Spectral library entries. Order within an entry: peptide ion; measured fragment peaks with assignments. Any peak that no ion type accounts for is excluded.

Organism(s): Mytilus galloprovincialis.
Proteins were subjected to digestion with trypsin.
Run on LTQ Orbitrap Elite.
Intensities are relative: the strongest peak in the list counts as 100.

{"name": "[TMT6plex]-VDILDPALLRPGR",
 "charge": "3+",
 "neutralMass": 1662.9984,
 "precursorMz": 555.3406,
 "moz": [112.087, 141.102, 158.093, 169.097, 175.119, 201.124, 229.119, 230.170, 282.181, 301.244, 311.183, 312.167, 329.194, 329.239, 431.766, 444.265, 468.268, 529.354, 551.368, 557.350, 581.353, 598.381, 670.436, 694.435, 711.460, 765.474, 782.500, 785.461, 862.526, 879.552, 994.578, 1090.628],
 "relInt": [4, 15, 4, 17, 17, 8, 5, 32, 9, 8, 3, 13, 22, 9, 4, 51, 5, 7, 6, 31, 17, 4, 12, 17, 4, 27, 5, 54, 24, 100, 4, 3],
 "ann": ["imm(R-NH3)", "internal PA-CO", "y1-NH3", "internal PA", "y1", "internal DI-CO", "internal DI", "cleaved tag", "internal PAL", "a1", "y3-H2O", "y3-NH3", "y3", "b1", "y8-NH3++", "b2", "y4-NH3", "a3", "internal PALLR", "b3", "y5-NH3", "y5", "b4", "y6-NH3", "y6", "y7-NH3", "y7", "b5", "y8-NH3", "y8", "y9", "y10-NH3"]}
Estimated confidence: 99%